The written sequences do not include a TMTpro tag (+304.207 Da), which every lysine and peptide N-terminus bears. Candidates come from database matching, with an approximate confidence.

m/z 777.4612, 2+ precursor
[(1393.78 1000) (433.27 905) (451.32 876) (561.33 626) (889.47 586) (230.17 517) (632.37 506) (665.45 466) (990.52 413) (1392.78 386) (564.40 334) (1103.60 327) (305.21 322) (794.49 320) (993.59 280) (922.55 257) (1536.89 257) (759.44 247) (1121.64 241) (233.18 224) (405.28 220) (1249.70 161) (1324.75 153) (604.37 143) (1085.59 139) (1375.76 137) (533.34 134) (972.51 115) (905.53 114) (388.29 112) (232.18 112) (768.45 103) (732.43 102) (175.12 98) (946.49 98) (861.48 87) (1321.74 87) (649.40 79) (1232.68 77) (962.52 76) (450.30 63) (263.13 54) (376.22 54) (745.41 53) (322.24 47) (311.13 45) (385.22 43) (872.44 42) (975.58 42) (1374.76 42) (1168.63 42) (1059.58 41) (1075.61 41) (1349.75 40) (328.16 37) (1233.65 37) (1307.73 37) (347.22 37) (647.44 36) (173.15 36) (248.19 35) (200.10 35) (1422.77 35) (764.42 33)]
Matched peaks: 451.32 (y1), 564.40 (y2), 665.45 (y3), 794.49 (y4), 922.55 (y5), 993.59 (y6), 1121.64 (y7), 433.27 (b1), 561.33 (b2), 632.37 (b3), 889.47 (b5), 990.52 (b6), 1103.60 (b7), 647.44 (y3-H2O), 905.53 (y5-NH3), 975.58 (y6-H2O), 872.44 (b5-NH3), 972.51 (b6-H2O), 1085.59 (b7-H2O), 405.28 (a1), 533.34 (a2), 604.37 (a3), 861.48 (a5), 962.52 (a6), 1075.61 (a7), 768.45 (parent-H2O^2), 200.10 (internal QA), 328.16 (internal QAQ), 305.21 (cleaved tag)
Possible identities: {"QQAQETLK": "99%"}
Molecular formula: C55[13C]14H118N14[15N]4O21; Mass error: +0.5 ppm; Explained intensity: 63%; Cleavages seen: 7 of 7; Observed mass: 1552.908 Da

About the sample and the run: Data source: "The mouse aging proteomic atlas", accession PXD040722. The biological source of the sample is Mus musculus. Sample conditions: strain: C57BL/6J; genotype: wild type; mixed in run: ages 6, 15, 24 and 30 months. The peptides come from proteins digested with trypsin. MS used: Orbitrap Fusion Lumos.